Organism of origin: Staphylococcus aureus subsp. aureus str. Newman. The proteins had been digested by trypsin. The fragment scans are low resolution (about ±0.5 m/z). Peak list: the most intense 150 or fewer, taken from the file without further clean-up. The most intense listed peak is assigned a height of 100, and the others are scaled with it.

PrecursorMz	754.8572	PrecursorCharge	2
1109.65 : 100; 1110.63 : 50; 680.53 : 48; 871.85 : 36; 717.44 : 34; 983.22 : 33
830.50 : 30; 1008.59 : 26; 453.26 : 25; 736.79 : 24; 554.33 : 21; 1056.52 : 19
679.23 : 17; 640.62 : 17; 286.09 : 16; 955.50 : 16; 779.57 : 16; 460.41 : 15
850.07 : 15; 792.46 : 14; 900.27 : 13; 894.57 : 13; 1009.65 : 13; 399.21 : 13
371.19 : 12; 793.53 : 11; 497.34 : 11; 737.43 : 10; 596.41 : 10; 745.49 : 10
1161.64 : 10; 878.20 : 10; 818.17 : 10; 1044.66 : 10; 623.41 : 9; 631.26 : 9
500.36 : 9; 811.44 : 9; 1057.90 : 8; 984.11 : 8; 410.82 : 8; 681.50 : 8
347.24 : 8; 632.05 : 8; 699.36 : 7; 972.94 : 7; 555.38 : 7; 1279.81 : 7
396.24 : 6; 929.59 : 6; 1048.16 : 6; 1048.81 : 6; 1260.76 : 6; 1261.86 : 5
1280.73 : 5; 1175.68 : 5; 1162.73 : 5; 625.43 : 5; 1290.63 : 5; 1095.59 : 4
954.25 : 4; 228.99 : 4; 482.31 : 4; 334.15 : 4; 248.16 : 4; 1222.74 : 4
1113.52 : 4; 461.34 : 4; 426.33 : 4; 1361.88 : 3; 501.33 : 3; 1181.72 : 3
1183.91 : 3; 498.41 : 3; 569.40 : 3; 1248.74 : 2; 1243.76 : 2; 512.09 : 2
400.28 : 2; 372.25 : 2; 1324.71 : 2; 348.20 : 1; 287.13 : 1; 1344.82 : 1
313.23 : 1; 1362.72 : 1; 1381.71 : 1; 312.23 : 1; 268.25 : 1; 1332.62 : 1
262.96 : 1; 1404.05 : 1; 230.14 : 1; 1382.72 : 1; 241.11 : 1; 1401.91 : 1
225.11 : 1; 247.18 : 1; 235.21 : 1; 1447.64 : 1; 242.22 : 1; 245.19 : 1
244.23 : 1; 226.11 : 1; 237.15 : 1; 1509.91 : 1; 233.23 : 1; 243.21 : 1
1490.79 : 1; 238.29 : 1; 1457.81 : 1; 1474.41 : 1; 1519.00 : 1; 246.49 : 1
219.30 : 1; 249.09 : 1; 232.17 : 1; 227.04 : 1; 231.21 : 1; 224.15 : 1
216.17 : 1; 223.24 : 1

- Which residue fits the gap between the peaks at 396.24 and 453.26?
  Spacing 57.02 -> glycine (G), residue mass 57.02.

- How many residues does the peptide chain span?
  13 amino acid residues.

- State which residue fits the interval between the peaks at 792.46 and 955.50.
  The two peaks differ by 163.04; this matches tyrosine (Y), residue mass 163.06.

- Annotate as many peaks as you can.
  334.15 is b(3) | 396.24 is y(3) | 453.26 is y(4) | 554.33 is y(5) | 555.38 is y(5)+i | 679.23 is b(6) | 699.36 is y(6)-H2O | 717.44 is y(6) | 792.46 is b(7) | 830.50 is y(7) | 929.59 is y(8) | 955.50 is b(8) | 1044.66 is y(9) | 1056.52 is b(9) | 1095.59 is b(10)-H2O | 1113.52 is b(10) | 1175.68 is y(10) | 1290.63 is y(11)

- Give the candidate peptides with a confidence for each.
  AFDMDVLYTGPNR[Label:13C(6)15N(4)]
How sure: 0.99
Other contenders: none found